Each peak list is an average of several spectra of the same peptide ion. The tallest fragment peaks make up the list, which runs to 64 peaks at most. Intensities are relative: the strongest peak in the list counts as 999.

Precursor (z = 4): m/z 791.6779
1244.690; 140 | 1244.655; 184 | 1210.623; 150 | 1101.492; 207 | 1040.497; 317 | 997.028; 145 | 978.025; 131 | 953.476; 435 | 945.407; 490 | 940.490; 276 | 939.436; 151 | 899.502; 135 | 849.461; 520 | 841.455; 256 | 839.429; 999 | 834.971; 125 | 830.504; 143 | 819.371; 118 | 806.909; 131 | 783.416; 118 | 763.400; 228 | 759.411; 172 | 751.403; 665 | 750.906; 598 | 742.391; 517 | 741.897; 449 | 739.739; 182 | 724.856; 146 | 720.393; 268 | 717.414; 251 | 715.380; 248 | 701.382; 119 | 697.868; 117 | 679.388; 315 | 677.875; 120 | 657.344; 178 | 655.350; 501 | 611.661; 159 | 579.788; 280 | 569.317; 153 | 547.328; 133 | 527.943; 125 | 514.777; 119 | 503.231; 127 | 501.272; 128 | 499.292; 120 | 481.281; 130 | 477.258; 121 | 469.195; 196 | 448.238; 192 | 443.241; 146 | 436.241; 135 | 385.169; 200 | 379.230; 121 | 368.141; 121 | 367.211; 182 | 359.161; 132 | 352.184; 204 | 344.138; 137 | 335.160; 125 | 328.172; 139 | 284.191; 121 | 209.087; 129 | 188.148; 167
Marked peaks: y7 839.429 | b15²⁺ isotope 751.403 | b15²⁺ 750.906 | y6 742.391 | y5 655.350 | b15-H2O²⁺ 741.897 | y8 953.476 | y9 1040.497 | b14²⁺ 715.380 | b7-H2O 763.400 | b4-NH3 469.195 | b12-NH3 1244.655 | y11 1210.623 | b21-H2O²⁺ 997.028 | y5²⁺ 328.172 | y8²⁺ 477.258
Assignment: QQTQPVVKPSPAPAAPVVSAGISNPSPQWPK, probable, 90%
PTMs: none
Matched intensity: 41%
Cleavages seen: 8 of 30

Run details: Species: Zea mays. MS/MS fragmentation: CID.